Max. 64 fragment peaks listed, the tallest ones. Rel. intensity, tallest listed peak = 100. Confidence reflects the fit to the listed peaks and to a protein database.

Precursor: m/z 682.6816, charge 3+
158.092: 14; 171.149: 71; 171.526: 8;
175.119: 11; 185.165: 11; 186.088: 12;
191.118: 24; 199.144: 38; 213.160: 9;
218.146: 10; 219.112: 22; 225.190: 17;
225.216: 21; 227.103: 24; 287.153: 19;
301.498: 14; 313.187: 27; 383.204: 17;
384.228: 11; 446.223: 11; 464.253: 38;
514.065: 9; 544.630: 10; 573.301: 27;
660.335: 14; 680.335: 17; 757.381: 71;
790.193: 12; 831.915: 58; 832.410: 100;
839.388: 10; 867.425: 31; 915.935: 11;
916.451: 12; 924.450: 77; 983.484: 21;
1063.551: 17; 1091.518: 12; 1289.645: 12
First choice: VVNAPERPAEPEPSPEATR (90%)
Formula: C87H140N26O31
Intensity explained: 78%
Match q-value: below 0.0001
Precursor neutral mass: 2045.023 Da
Peak annotations:
158.092: 14 <y(1)-NH3>; 171.149: 71 <a(2)>; 171.526: 8 <?>;
175.119: 11 <y(1)>; 185.165: 11 <?>; 186.088: 12 <internal NA>;
191.118: 24 <?>; 199.144: 38 <b(2)>; 213.160: 9 <?>;
218.146: 10 <?>; 219.112: 22 <?>; 225.190: 17 <?>;
225.216: 21 <?>; 227.103: 24 <internal PE>; 287.153: 19 <y(5)++>;
301.498: 14 <?>; 313.187: 27 <b(3)>; 383.204: 17 <internal PER>;
384.228: 11 <b(4)>; 446.223: 11 <?>; 464.253: 38 <b(5)-NH3>;
514.065: 9 <?>; 544.630: 10 <?>; 573.301: 27 <y(5)>;
660.335: 14 <y(6)>; 680.335: 17 <internal PERPAE>; 757.381: 71 <y(7)>;
790.193: 12 <?>; 831.915: 58 <y(15)++>; 832.410: 100 <y(15)++ M+1>;
839.388: 10 <?>; 867.425: 31 <y(16)++>; 915.935: 11 <y(17)-NH3++>;
916.451: 12 <?>; 924.450: 77 <y(17)++>; 983.484: 21 <y(9)>;
1063.551: 17 <b(10)>; 1091.518: 12 <?>; 1289.645: 12 <b(12)>

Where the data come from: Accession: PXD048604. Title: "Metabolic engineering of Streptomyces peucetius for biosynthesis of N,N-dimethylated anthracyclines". The sample is from Streptomyces peucetius subsp. caesius. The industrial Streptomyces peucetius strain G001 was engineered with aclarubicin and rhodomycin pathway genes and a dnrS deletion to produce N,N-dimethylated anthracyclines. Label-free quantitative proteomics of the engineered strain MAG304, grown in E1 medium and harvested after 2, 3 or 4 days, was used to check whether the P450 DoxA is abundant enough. Digestion enzyme: trypsin. The instrument was Q Exactive HF, and the fragmentation method was HCD.